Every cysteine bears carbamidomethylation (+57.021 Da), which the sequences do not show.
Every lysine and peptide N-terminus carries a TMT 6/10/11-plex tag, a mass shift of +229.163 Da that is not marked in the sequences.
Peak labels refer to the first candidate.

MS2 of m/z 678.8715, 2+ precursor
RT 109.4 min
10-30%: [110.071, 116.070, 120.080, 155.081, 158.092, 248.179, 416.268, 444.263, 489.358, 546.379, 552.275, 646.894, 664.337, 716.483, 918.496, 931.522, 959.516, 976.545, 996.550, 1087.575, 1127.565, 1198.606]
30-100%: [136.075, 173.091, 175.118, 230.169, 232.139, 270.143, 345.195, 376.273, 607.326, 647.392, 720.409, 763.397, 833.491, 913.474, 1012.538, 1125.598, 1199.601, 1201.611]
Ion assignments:
mz,ion
136.075,imm. Y
158.092,y1-NH3
175.118,y1
230.169,intact tag
232.139,y2
345.195,b1
416.268,a2
444.263,b2
607.326,b3
720.409,b4
833.491,b5
913.474,y7
996.550,b6
1012.538,y8
1125.598,b7
Assignment: DVYLLYEGR, firm, 99%
Chemical formula: C60[13C]4H98N13[15N]O18
Theoretical neutral mass: 1355.7288 Da
Mass error: -0.3 ppm
Explained intensity: 51%
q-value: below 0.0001
Source protein: Translational activator of cytochrome c oxidase I (TACO1, A0ABI7X8F8)
Taxon: Felis catus

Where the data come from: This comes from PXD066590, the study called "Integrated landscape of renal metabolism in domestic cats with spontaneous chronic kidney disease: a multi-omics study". The sample was prepared from Felis catus. The sample: material: kidney cortex. Cleavage enzyme: trypsin. MS/MS acquired on Orbitrap Fusion Lumos.